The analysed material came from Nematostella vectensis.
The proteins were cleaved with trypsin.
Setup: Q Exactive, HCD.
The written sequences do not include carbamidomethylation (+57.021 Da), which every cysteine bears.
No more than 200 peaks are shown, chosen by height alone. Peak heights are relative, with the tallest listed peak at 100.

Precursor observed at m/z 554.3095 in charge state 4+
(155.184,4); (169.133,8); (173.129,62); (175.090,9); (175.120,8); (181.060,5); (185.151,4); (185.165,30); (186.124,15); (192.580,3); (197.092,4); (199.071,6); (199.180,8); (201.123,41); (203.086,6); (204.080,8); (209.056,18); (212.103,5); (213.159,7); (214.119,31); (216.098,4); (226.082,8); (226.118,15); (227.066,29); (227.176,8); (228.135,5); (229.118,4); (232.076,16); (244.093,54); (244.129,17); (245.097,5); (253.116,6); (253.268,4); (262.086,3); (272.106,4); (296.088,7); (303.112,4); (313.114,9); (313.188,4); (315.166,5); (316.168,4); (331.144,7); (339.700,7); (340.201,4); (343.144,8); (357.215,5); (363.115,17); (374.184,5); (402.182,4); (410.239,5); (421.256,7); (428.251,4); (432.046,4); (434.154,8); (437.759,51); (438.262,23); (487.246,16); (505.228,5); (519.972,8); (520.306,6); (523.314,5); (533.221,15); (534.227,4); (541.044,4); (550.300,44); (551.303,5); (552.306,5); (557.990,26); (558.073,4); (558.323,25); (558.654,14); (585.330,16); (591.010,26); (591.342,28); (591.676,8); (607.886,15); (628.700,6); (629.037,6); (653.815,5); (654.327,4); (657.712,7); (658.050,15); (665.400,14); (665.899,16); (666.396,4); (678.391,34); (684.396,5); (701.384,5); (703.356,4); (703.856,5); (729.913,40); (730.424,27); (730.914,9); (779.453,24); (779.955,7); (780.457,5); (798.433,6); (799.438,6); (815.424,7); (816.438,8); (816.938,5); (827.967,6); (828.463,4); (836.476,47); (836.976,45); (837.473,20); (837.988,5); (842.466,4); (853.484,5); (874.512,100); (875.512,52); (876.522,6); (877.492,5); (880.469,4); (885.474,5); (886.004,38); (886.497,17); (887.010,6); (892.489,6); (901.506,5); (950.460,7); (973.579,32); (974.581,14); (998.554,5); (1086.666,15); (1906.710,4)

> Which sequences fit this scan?
DQSLVNVEDKIVPVKEVFR
Reliability: 99%
Alternatives: none in contention

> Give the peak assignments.
175.120	y1
421.256	y3
550.300	y4
678.391	y5
339.700	y5++
874.512	y7
437.759	y7++
973.579	y8
1086.666	y9
607.886	y10++
665.400	y11++
729.913	y12++
779.453	y13++
519.972	y13+++
836.476	y14++
557.990	y14+++
886.004	y15++
591.010	y15+++
628.700	y16+++
657.712	y17+++
244.093	b2
827.967	y14-NH3++
877.492	y15-NH3++
226.082	b2-H2O
227.066	b2-NH3
313.114	b3-H2O
216.098	a2
173.129	SL-CO internal
185.165	LV-CO internal
186.124	VN-CO internal
201.123	SL internal
213.159	LV internal
214.119	VN internal
229.118	VE internal
244.129	DK internal
313.188	VNV internal
357.215	DKI internal
428.251	QSLV internal
245.097	b2 isotope
340.201	y5++ isotope
438.262	y7++ isotope
520.306	y13+++ isotope
551.303	y4 isotope
558.323	y14+++ isotope
558.654	y14+++ 2nd isotope
591.342	y15+++ isotope
591.676	y15+++ 2nd isotope
629.037	y16+++ isotope
658.050	y17+++ isotope
665.899	y11++ isotope
666.396	y11++ 2nd isotope
779.955	y13++ isotope
780.457	y13++ 2nd isotope
828.463	y14-NH3++ isotope
836.976	y14++ isotope
837.473	y14++ 2nd isotope
875.512	y7 isotope
876.522	y7 2nd isotope
974.581	y8 isotope

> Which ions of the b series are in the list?
b2.

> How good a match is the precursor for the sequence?
Calculated m/z: 554.3087; error: +1.5 ppm.